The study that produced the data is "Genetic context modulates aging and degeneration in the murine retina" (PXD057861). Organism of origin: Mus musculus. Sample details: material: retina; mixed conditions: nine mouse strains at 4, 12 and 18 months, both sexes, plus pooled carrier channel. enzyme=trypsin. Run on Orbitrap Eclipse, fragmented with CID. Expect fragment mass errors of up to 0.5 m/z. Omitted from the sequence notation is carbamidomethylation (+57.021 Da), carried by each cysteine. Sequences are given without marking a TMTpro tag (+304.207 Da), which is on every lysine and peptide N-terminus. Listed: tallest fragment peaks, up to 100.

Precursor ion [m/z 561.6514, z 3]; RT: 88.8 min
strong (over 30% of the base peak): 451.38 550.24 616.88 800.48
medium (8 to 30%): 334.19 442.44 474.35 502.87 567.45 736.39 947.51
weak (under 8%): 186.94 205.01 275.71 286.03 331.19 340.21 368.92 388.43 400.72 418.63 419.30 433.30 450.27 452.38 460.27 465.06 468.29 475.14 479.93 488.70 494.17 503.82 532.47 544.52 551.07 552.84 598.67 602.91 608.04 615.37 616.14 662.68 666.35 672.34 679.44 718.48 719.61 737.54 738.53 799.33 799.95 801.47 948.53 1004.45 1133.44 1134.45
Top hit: YFGQFGEVK (secure, 99%)
Modifications: only the fixed ones; Chemical formula: C68[13C]14H121N13[15N]4O20; Precursor mass error: -0.1 ppm; Taxon: Mus musculus; Residues whose order the peaks leave open: G3-Q4
Annotated peaks: 368.92 -> y4²⁺, 400.72 -> b4²⁺, 442.44 -> y5²⁺, 451.38 -> y1, 452.38 -> y1 iso1, 468.29 -> b1, 474.35 -> b5²⁺, 502.87 -> b6²⁺, 550.24 -> y2, 551.07 -> y2 iso1, 567.45 -> b7²⁺, 615.37 -> b2, 616.88 -> b8²⁺, 679.44 -> y3, 736.39 -> y4, 737.54 -> y4 iso1, 800.48 -> b4, 801.47 -> b4 iso1, 947.51 -> b5, 948.53 -> b5 iso1, 1004.45 -> b6, 1133.44 -> b7, 1134.45 -> b7 iso1